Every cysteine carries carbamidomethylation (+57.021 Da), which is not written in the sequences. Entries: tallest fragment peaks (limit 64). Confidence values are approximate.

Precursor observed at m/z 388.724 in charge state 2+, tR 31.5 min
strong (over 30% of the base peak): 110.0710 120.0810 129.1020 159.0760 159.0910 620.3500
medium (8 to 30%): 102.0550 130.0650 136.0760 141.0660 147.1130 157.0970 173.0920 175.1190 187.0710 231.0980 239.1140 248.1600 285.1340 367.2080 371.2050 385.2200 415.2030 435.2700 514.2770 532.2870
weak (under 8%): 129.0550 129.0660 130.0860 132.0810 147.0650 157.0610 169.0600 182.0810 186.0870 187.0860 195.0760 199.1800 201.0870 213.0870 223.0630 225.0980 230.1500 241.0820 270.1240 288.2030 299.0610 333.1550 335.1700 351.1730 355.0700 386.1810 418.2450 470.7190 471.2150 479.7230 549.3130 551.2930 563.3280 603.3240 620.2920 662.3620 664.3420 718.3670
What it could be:
1. GVGQFLR, 98%
Theoretical neutral mass: 775.4341 Da; Matched intensity: 36%; Cleavages seen: 5 of 6; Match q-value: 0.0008; Protein's organism: Mycobacterium tuberculosis; Observed mass: 775.433 Da
Annotated peaks: 120.0810: immonium F; 129.1020: a2; 157.0970: b2; 175.1190: y1; 288.2030: y2; 333.1550: internal GQF; 418.2450: y3-NH3; 435.2700: y3; 563.3280: y4; 603.3240: y5-NH3; 620.3500: y5

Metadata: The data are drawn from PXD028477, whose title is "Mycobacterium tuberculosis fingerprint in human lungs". Species in the dataset: Homo sapiens and Mycobacterium tuberculosis H37Rv. Sample details: material: exhaled breath condensate; extract: total protein, trypsin digest. The digest was prepared with trypsin. Acquisition was done on Q Exactive HF-X.